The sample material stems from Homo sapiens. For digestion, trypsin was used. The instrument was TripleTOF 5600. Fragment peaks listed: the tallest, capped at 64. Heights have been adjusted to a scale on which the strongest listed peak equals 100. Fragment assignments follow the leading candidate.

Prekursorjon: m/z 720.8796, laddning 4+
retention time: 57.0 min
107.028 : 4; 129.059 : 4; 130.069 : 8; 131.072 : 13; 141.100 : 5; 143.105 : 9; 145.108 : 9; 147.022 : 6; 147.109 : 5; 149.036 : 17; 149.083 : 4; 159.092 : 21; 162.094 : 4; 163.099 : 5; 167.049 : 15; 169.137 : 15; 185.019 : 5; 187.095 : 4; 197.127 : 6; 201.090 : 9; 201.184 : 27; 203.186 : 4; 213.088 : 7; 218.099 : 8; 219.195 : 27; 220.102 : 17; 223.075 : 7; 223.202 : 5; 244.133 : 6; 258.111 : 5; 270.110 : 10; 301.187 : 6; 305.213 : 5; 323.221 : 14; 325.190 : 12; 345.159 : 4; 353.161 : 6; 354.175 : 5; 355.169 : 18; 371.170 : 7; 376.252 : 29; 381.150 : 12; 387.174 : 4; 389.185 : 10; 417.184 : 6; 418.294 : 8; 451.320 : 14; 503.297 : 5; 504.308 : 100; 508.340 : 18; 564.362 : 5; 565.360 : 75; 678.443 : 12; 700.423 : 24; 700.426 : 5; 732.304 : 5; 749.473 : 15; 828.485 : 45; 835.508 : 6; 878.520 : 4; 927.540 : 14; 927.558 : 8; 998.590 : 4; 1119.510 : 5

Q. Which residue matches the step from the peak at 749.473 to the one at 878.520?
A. The residue matching the gap of 129.047 is glutamate (E), residue mass 129.043.

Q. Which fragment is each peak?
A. 451.320 (y1 +K(itraq8)); 508.340 (y2 +G); 565.360 (y3 +G); 678.443 (y4 +L); 749.473 (y5 +A); 878.520 (y6 +E); 376.252 (b1 +(itraq8)-A); 504.308 (b2 +Q); 700.426 (b4 +PV); 828.485 (b5 +Q); 927.558 (b6 +V); 998.590 (b7 +A); 197.127 (internal-PV); 213.088 (internal-PD); 270.110 (internal-PDG); 159.092 (imm W); 305.213 (intact tag)

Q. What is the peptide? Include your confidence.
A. {"(itraq8)-AQPVQVAEGSEPDGFWEALGGK(itraq8)": 0.99}

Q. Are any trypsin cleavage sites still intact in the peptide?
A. No missed sites.